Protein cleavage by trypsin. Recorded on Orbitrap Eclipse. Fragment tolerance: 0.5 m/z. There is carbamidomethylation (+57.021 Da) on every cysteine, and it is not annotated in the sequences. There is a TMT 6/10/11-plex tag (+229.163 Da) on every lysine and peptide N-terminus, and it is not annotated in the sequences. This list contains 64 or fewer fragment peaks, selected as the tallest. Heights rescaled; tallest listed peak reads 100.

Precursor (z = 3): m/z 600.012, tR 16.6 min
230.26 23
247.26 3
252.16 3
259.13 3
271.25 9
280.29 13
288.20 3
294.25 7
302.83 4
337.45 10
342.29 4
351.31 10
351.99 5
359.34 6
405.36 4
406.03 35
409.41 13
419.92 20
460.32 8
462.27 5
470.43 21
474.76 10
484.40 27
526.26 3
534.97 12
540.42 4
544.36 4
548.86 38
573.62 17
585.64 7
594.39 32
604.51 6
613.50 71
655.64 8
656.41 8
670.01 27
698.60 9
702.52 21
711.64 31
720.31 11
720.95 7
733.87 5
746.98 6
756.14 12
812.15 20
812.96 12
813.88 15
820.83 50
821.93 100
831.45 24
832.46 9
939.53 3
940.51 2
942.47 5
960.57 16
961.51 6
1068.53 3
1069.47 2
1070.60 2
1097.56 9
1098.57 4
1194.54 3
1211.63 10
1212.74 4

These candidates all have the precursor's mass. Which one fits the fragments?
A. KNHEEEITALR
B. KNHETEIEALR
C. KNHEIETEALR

Answer: A
Totals of matched b and y ions: 21 for A, 17 for B and 16 for C.

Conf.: 0.99
What each peak is:
288.20: y2
359.34: y3
460.32: y4
573.62: y5
702.52: y6
831.45: y7
960.57: y8
1097.56: y9
1211.63: y10
294.25: b1 2+
351.31: b2 2+
419.92: b3 2+
484.40: b4 2+
548.86: b5 2+
613.50: b6 2+
409.41: b6 3+
670.01: b7 2+
720.31: b8 2+
756.14: b9 2+
271.25: y2-NH3
604.51: b6-H2O 2+
711.64: b8-H2O 2+
746.98: b9-H2O 2+
594.39: prec-H2O 3+
832.46: y7 iso1
961.51: y8 iso1
1098.57: y9 iso1
1212.74: y10 iso1